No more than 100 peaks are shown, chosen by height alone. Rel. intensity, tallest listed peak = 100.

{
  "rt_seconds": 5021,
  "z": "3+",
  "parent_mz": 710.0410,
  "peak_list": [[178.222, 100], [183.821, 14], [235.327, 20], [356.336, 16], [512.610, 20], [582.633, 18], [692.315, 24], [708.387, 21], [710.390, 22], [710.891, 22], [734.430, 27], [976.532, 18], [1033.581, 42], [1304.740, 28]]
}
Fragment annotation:
  734.430 y7
  1033.581 y9 +GK(+114.04)
  1304.740 y12 +GTL
  708.387 y13-H2O++
Suggested sequence: VGFYDIEGTLGK(+114.04)GNFAVVK (0.60)
Precursor neutral mass: 2127.101 Da

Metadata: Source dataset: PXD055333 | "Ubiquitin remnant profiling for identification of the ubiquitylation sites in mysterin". Material from Homo sapiens was analysed. Recorded for this sample: strain: HEK293T; material: cells; genotype: mysterin ATPase mutant (K2426A/K2775A) overexpression; extract: K-ε-GG ubiquitin remnant peptide enrichment. Enzymatic digestion was performed using trypsin. Precursors were fragmented using HCD; instrument: Orbitrap Fusion Lumos.